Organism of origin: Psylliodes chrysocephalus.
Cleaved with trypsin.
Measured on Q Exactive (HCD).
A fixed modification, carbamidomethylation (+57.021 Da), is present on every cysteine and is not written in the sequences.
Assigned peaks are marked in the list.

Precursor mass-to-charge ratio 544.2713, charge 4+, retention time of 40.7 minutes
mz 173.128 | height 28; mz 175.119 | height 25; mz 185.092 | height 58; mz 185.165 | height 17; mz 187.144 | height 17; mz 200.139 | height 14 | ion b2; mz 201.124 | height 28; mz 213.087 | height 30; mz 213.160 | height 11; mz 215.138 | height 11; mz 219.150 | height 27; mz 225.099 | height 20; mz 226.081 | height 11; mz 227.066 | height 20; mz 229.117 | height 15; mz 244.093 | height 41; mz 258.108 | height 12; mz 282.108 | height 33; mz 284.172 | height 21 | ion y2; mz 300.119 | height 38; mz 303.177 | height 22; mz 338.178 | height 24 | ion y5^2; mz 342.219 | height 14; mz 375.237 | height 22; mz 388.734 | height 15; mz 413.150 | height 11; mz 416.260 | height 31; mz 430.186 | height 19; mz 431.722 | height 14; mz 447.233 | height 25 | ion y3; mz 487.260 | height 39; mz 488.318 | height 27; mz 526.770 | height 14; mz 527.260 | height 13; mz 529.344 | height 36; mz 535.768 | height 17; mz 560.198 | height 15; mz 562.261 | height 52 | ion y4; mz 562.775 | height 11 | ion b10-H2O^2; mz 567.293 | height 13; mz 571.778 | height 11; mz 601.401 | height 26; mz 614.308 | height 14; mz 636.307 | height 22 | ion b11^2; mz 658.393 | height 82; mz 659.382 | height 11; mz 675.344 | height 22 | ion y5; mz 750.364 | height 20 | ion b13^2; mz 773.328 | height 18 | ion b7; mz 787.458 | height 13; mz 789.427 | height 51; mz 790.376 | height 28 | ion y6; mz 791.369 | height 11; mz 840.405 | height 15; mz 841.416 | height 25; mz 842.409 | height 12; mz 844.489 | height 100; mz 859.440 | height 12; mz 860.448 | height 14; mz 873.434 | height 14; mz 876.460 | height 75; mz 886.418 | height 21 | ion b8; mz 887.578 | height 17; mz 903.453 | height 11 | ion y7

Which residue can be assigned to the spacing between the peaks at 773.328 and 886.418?
The spacing comes out at 113.090. That corresponds to leucine or isoleucine (L/I), residue mass 113.084.

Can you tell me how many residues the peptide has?
Peptide length = 18 residues.

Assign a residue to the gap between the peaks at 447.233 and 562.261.
The gap equals 115.028 and corresponds to aspartate (D), which has a residue mass of 115.027.

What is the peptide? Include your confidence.
KADDLDDLKQELDIDYHK, firm